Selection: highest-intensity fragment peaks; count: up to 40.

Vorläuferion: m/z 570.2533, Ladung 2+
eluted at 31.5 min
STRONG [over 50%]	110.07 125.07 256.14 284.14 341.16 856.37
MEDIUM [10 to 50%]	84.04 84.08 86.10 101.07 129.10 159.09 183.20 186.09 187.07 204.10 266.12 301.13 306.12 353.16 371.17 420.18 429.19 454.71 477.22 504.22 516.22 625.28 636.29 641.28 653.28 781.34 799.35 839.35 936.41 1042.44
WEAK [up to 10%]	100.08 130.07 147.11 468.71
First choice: PWSQHYHQG
Match confidence: 0.99
Mods: none
Chemical formula: C52H66N16O14
Monoisotopic mass: 1138.4944 Da
Error: -2.1 ppm
Share of listed intensity explained: 76%
Bonds covered: 7 of 8
From protein: Heterogeneous nuclear ribonucleoprotein U (HNRNPU, Q00839)
Protein positions: 815-823
Organism: Homo sapiens
Fragment assignments: a2 at 256.14 | b2 at 284.14 | y7 at 856.37 | y3 at 341.16 | imm H at 110.07 | y2-H2O at 186.09 | imm W at 159.09 | y2-NH3 at 187.07 | HY internal at 301.13 | y2 at 204.10 | y8 at 1042.44 | imm Q at 101.07 | y4 at 504.22 | y7-NH3 at 839.35 | SQHY internal at 516.22 | b6 at 799.35 | y5 at 641.28 | b6-H2O at 781.34 | b3-H2O at 353.16 | imm Q-NH3 at 84.04 | QH internal at 266.12 | b5 at 636.29 | b7 at 936.41 | b3 at 371.17 | QHY internal at 429.19 | y7-NH3²⁺ at 420.18 | b7²⁺ at 468.71

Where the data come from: Sample organism: Homo sapiens. Experimental condition: material: high-grade serous ovarian tumour tissue; clinical group: high-grade serous ovarian cancer. Fragmentation type: HCD.